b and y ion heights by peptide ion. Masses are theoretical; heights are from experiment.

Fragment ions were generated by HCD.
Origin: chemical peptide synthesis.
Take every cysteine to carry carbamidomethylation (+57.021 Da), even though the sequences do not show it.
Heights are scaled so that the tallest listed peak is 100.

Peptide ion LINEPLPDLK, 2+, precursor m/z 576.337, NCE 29
147.1128	4	y1
227.1754	33	b2
260.1969	16	y2
341.2183	16	b3
341.7103	3	y6²⁺
463.2531	3	y8²⁺
470.2609	9	b4
472.2766	36	y4
682.4134	91	y6
811.4560	12	y7
925.4989	100	y8

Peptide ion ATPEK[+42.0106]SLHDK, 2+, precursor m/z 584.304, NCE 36
147.1128	9	y1
173.0921	17	b2
262.1397	23	y2
300.1610	1	y5²⁺
385.2082	2	b7²⁺
399.1987	25	y3
449.7351	3	y7²⁺
498.2614	100	y8²⁺
512.2827	8	y4
548.7853	3	y9²⁺
599.3148	22	y5
769.4203	38	y6
898.4629	32	y7
995.5156	41	y8

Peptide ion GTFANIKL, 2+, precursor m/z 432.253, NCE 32
132.1019	19	y1
159.0764	41	b2
260.1969	100	y2
306.1448	3	b3
353.2183	14	y6²⁺
366.7056	5	b7²⁺
373.2809	22	y3
377.1819	3	b4
487.3239	52	y4
491.2249	1	b5
558.3610	90	y5
604.3090	3	b6
705.4294	64	y6

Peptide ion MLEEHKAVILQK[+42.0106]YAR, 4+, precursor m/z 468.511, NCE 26
175.1190	13	y1
205.1133	5	y3²⁺
245.1318	12	b2
246.1561	35	y2
290.1661	11	y4²⁺
351.1917	2	b9³⁺
354.1954	5	y5²⁺
374.1744	3	b3
409.2194	100	y3
410.7374	4	y6²⁺
420.2076	3	b7²⁺
469.7419	10	b8²⁺
488.2744	5	b12³⁺
503.2170	1	b4
526.2839	40	b9²⁺
542.9703	2	y13³⁺
579.3250	86	y4
580.6649	9	y14³⁺
582.8259	14	b10²⁺
640.2759	3	b5
646.8552	25	b11²⁺
684.9092	1	y11²⁺
707.3835	28	y5
731.9080	5	b12²⁺
749.4304	2	y12²⁺
768.3709	1	b6
820.4676	7	y6
839.4080	3	b7
933.5516	1	y7
938.4764	10	b8
1051.5604	10	b9
1164.6445	6	b10

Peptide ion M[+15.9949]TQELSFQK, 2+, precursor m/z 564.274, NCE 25
147.1128	32	y1
249.0903	59	b2
275.1714	20	y2
377.1489	20	b3
422.2398	27	y3
440.2322	7	y7²⁺
490.7560	2	y8²⁺
506.1915	27	b4
509.2718	100	y4
619.2756	15	b5
622.3559	56	y5
706.3076	7	b6
751.3985	71	y6
879.4570	78	y7
980.5048	24	y8

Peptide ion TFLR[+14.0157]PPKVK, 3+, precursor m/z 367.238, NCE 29
147.1128	52	y1
246.1812	25	y2
249.1234	10	b2
266.6657	3	b4²⁺
284.6945	3	y5²⁺
315.1921	2	b5²⁺
369.7529	9	y6²⁺
426.2949	100	y7²⁺
471.3289	5	y4
499.8291	62	y8²⁺
532.3242	2	b4
568.3817	20	y5
738.4985	3	y6

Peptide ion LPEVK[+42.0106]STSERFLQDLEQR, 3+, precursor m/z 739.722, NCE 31
175.1190	7	y1
211.1441	10	b2
303.1775	15	y2
340.1867	13	b3
432.2201	2	y3
439.2551	5	b4
545.3042	18	y4
602.8253	3	y9²⁺
609.3607	3	b5
710.8626	8	y11²⁺
761.3864	18	y12²⁺
788.3897	2	y6
804.9025	82	y13²⁺
836.9307	3	b14²⁺
889.9552	93	y14²⁺
893.4727	2	b15²⁺
901.4738	3	y7
939.4894	100	y15²⁺
1004.0107	85	y16²⁺
1052.5371	52	y17²⁺